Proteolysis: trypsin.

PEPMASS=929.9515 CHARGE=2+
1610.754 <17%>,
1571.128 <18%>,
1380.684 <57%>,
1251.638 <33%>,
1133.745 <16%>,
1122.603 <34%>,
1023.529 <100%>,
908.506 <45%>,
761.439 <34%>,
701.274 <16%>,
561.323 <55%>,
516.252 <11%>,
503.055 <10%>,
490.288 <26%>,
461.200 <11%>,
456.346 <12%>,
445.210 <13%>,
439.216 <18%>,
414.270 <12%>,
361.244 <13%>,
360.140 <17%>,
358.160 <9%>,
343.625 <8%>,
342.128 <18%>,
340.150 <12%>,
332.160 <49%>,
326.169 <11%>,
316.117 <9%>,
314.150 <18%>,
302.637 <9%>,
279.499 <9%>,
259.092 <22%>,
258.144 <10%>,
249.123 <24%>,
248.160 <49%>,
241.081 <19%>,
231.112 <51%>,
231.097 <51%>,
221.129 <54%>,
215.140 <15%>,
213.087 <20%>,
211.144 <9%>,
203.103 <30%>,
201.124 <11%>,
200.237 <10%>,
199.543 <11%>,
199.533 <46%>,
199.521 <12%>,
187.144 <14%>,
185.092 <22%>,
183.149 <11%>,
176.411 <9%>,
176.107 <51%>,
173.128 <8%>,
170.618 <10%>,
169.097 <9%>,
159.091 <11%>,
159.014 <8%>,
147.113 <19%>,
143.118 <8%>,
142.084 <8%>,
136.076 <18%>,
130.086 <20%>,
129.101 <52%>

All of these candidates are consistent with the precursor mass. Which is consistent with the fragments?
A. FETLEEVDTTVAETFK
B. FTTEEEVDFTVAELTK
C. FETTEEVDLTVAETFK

B fits best.

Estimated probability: 99%
Peak assignments:
- y1-18, 129.10
- y1-17, 130.09
- y1, 147.11
- internal TV-28, 173.13
- internal TT-18, 185.09
- internal LT-28, 187.14
- internal TV, 201.12
- internal TT, 203.10
- internal TE-18, 213.09
- internal LT, 215.14
- a2, 221.13
- internal TE, 231.10
- b2-18, 231.11
- internal EE-18, 241.08
- y2, 248.16
- b2, 249.12
- internal EE, 259.09
- b3-18, 332.16
- internal EEV-18, 340.15
- internal TEE-18, 342.13
- internal EEV, 358.16
- internal TEE, 360.14
- y3, 361.24
- b4-18, 461.20
- y4, 490.29
- y5, 561.32
- y7, 761.44
- y8, 908.51
- y9, 1023.53
- y10, 1122.60
- y11, 1251.64
- y12, 1380.68